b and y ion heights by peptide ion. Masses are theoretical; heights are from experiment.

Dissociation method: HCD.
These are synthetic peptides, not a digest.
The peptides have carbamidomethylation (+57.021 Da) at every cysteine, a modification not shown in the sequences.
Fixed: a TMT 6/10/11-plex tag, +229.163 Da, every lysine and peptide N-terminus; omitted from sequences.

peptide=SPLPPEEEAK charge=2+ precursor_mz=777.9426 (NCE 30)
[
  m_z:514.777, abundance:100, label:y7++
  m_z:1028.546, abundance:94, label:y7
  m_z:527.339, abundance:86, label:b3
  m_z:317.202, abundance:71, label:b1
  m_z:1238.683, abundance:29, label:y9
  m_z:376.276, abundance:23, label:y1
  m_z:931.493, abundance:20, label:y6
  m_z:447.313, abundance:19, label:y2
  m_z:576.355, abundance:12, label:y3
  m_z:705.398, abundance:12, label:y4
  m_z:466.250, abundance:8, label:y6++
  m_z:619.845, abundance:7, label:y9++
  m_z:850.487, abundance:5, label:b6
  m_z:1108.572, abundance:5, label:b8
  m_z:1141.630, abundance:5, label:y8
  m_z:834.441, abundance:4, label:y5
  m_z:979.530, abundance:4, label:b7
  m_z:1179.609, abundance:4, label:b9
  m_z:414.255, abundance:3, label:b2
  m_z:624.392, abundance:3, label:b4
]

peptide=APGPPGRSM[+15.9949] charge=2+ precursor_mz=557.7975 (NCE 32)
[
  m_z:301.207, abundance:100, label:b1
  m_z:814.388, abundance:97, label:y8
  m_z:455.282, abundance:24, label:b3
  m_z:431.758, abundance:19, label:b7++
  m_z:407.697, abundance:9, label:y8++
  m_z:475.274, abundance:9, label:b8++
  m_z:253.085, abundance:8, label:y2
  m_z:166.053, abundance:7, label:y1
  m_z:330.660, abundance:7, label:y6++
  m_z:660.313, abundance:7, label:y6
  m_z:717.335, abundance:7, label:y7
  m_z:552.334, abundance:6, label:b4
  m_z:706.409, abundance:6, label:b6
  m_z:563.261, abundance:4, label:y5
  m_z:398.260, abundance:2, label:b2
]

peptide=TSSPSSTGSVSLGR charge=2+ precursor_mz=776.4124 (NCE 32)
[
  m_z:776.399, abundance:100, label:b6
  m_z:1047.543, abundance:2, label:y11
  m_z:505.282, abundance:2, label:b3
  m_z:1221.607, abundance:1, label:y13
  m_z:331.218, abundance:1, label:b1
  m_z:418.250, abundance:1, label:b2
  m_z:1134.575, abundance:1, label:y12
  m_z:175.119, abundance:1, label:y1
  m_z:1377.706, abundance:1, label:b13
  m_z:1021.500, abundance:1, label:b9
  m_z:1120.568, abundance:1, label:b10
  m_z:1207.600, abundance:1, label:b11
  m_z:689.367, abundance:1, label:b5
  m_z:877.446, abundance:1, label:b7
  m_z:675.378, abundance:1, label:y7
  m_z:432.257, abundance:1, label:y4
  m_z:863.458, abundance:1, label:y9
  m_z:232.140, abundance:1, label:y2
  m_z:934.468, abundance:1, label:b8
  m_z:950.490, abundance:1, label:y10
  m_z:1320.684, abundance:1, label:b12
  m_z:345.224, abundance:1, label:y3
  m_z:531.325, abundance:1, label:y5
  m_z:618.357, abundance:1, label:y6
  m_z:524.275, abundance:1, label:y11++
]

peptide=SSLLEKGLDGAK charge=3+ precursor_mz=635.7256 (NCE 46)
[
  m_z:504.334, abundance:100, label:y3
  m_z:404.234, abundance:63, label:b2
  m_z:517.318, abundance:54, label:b3
  m_z:376.276, abundance:52, label:y1
  m_z:317.202, abundance:45, label:b1
  m_z:630.402, abundance:35, label:b4
  m_z:759.445, abundance:24, label:b5
  m_z:789.467, abundance:22, label:y6
  m_z:619.361, abundance:20, label:y4
  m_z:701.421, abundance:17, label:b9++
  m_z:447.313, abundance:13, label:y2
  m_z:732.445, abundance:8, label:y5
  m_z:558.855, abundance:7, label:b6++
  m_z:573.866, abundance:7, label:y7++
  m_z:587.366, abundance:7, label:b7++
  m_z:638.387, abundance:4, label:y8++
  m_z:729.932, abundance:4, label:b10++
  m_z:643.908, abundance:3, label:b8++
  m_z:694.929, abundance:3, label:y9++
  m_z:751.471, abundance:3, label:y10++
  m_z:1146.725, abundance:2, label:y7
  m_z:765.451, abundance:1, label:b11++
  m_z:1275.767, abundance:1, label:y8
]